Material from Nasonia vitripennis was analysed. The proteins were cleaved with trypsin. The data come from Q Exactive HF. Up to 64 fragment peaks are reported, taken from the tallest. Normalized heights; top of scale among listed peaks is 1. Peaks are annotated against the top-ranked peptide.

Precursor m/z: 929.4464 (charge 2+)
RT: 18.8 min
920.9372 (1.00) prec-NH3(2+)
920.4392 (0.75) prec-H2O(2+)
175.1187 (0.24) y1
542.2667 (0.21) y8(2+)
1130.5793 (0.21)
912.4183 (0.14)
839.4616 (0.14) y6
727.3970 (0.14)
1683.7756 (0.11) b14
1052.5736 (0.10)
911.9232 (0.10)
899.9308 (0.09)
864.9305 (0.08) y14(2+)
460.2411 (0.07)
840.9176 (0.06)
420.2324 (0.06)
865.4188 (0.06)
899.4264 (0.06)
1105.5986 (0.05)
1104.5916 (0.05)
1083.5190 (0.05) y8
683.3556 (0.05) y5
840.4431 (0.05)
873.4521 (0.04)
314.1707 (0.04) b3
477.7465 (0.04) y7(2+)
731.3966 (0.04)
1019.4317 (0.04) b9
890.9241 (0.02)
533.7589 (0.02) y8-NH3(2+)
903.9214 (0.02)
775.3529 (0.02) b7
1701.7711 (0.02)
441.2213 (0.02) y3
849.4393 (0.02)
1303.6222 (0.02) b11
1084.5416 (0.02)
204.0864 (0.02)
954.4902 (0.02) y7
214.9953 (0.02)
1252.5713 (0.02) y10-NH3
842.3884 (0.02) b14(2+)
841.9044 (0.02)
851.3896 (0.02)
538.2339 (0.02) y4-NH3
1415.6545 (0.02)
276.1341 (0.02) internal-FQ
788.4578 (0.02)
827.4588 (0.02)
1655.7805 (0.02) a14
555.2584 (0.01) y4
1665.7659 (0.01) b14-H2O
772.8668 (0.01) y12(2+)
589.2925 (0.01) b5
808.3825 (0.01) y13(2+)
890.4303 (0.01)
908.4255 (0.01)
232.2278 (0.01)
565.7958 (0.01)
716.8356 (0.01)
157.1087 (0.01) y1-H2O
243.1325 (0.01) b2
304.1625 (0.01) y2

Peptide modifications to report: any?
Modifications to report: none.

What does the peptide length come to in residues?
Its length is 15 residues.

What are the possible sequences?
ELAFQADEDRKNHER (almost certain)

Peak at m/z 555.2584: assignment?
The ion observed at m/z 555.2584 is y4. It represents the last 4 residues (NHER), charge 1+.

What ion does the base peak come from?
The peak at m/z 920.9372 is assigned to prec-NH3(2+), which represents the whole peptide after loss of ammonia.